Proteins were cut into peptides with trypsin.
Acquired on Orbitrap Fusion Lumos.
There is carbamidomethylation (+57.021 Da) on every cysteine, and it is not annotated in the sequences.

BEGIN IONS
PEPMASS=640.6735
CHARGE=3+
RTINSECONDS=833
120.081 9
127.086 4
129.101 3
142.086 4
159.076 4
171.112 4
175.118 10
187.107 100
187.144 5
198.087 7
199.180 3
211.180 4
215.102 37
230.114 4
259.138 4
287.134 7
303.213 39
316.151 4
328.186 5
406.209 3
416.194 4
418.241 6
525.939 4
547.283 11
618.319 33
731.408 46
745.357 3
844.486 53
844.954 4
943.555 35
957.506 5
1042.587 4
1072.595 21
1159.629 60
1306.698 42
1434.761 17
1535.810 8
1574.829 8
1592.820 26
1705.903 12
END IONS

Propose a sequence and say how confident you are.
DVLGTGAFSEVILAEDKR
Probability correct: 0.99

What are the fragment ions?
imm F	120.081
internal GT	159.076
internal LG	171.112
y1+	175.118
a2+	187.107
b2+	215.102
internal TGA	230.114
internal GTGA	287.134
y2+	303.213
internal SEV	316.151
b3+	328.186
y3+	418.241
y4+	547.283
y5+	618.319
y6+	731.408
y7+	844.486
y8+	943.555
y9+	1072.595
y10+	1159.629
y11+	1306.698
y13+	1434.761
y14+	1535.810
y15+	1592.820
y16+	1705.903

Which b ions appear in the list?
b2 and b3.

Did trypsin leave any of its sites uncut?
1: after K17.

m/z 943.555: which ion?
The peak at m/z 943.555 is the ion y8+, which here means the last 8 residues (VILAEDKR), charge 1+.